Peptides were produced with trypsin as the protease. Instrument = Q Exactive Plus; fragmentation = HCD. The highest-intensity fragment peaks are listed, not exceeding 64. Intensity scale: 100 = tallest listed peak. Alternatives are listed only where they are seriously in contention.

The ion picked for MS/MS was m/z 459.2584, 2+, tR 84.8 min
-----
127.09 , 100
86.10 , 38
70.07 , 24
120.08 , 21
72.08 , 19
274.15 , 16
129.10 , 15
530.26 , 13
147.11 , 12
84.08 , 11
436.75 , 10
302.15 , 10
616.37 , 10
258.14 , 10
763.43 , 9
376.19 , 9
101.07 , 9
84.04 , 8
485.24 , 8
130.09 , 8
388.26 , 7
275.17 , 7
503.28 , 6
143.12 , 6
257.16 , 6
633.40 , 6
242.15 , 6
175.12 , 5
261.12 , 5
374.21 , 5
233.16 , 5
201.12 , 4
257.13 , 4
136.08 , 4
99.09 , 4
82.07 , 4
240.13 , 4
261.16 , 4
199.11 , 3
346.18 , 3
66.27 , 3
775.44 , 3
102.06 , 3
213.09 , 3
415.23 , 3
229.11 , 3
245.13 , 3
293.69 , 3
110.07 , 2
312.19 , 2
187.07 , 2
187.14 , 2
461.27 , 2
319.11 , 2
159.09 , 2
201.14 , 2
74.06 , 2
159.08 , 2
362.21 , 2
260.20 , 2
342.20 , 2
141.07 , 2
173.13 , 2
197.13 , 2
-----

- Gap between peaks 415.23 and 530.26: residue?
  The separation is 115.03, consistent with aspartate (D) at residue mass 115.03.

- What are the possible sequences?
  {"[+57.0215]-PFLDIQK": 0.90}

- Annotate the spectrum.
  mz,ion
70.07,imm P
84.04,imm Q-NH3
84.08,imm K-NH3
86.10,imm L/I
101.07,imm Q
120.08,imm F
127.09,a1
129.10,y1-H2O
130.09,y1-NH3
147.11,y1
233.16,internal FL-CO
242.15,internal IQ
257.16,y2-H2O
258.14,y2-NH3
261.16,internal FL
274.15,a2
275.17,y2
302.15,b2
342.20,internal LDI
376.19,internal FLD
388.26,y3
415.23,b3
503.28,y4
530.26,b4
616.37,y5
763.43,y6

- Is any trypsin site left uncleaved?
  Zero missed sites.